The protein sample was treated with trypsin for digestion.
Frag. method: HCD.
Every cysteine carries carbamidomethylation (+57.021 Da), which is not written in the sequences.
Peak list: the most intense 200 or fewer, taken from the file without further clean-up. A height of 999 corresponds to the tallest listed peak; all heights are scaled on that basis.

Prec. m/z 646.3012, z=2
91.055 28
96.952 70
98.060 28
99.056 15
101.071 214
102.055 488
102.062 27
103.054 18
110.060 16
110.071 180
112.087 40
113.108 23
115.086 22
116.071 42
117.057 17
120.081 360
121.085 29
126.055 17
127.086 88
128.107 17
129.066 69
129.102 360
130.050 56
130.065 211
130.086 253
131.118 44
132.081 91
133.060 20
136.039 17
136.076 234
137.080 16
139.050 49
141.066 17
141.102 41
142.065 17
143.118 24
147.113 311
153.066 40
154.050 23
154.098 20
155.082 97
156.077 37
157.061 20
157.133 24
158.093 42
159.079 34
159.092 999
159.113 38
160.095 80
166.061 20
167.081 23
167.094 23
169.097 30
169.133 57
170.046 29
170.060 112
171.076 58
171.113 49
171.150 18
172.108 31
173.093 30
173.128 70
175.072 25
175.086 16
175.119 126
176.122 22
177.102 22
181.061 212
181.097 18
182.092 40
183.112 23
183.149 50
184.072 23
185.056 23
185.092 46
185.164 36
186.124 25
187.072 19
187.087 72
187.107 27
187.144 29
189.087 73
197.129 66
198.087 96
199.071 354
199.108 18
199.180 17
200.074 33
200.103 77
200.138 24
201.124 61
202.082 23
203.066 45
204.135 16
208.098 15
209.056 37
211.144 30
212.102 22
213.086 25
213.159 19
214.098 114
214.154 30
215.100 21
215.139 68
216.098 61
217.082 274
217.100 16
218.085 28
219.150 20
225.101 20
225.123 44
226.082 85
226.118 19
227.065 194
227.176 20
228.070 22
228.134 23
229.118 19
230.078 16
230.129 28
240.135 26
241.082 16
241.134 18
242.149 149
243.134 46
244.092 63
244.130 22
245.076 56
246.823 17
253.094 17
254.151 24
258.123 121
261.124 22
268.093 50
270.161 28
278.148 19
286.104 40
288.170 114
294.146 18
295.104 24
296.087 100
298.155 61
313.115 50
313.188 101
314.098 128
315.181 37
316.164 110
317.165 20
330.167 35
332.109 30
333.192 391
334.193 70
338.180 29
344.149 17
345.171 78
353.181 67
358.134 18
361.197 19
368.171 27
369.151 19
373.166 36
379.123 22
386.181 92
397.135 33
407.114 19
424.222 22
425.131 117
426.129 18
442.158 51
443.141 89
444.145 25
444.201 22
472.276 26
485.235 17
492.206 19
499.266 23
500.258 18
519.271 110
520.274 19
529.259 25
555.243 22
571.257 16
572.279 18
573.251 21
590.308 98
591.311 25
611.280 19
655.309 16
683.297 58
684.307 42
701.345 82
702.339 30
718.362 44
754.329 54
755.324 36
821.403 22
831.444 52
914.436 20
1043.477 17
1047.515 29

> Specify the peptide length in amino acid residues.
10 residues long.

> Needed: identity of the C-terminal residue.
Lysine, i.e. K.

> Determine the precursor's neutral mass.
Applying (m/z − 1.00728) × 2 yields 1290.588 Da.

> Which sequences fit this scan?
EDSELQAWWK (99%)

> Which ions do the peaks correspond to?
immonium Q	101.071
a1	102.055
y1-H2O	129.102
y1-NH3	130.086
y1	147.113
immonium W	159.092
immonium W isotope	160.095
a2	217.082
a2 isotope	218.085
b2-H2O	227.065
b2-H2O isotope	228.070
b2	245.076
int LQA	313.188
b3-H2O	314.098
y2-H2O	315.181
y2-NH3	316.164
y2-NH3 isotope	317.165
int SEL	330.167
b3	332.109
y2	333.192
y2 isotope	334.193
int QAW	386.181
b4-H2O	443.141
b4-H2O isotope	444.145
int AWW	444.201
int LQAW	499.266
y3	519.271
y3 isotope	520.274
y4	590.308
y4 isotope	591.311
y5-NH3	701.345
y5	718.362
y6	831.444
y8	1047.515

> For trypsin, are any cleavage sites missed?
No missed sites.

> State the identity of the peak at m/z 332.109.
m/z 332.109 represents b3, namely the first 3 residues (EDS), charge 1+.

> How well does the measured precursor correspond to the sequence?
The calculated m/z equals 646.3013; accordingly, the error equals -0.2 ppm.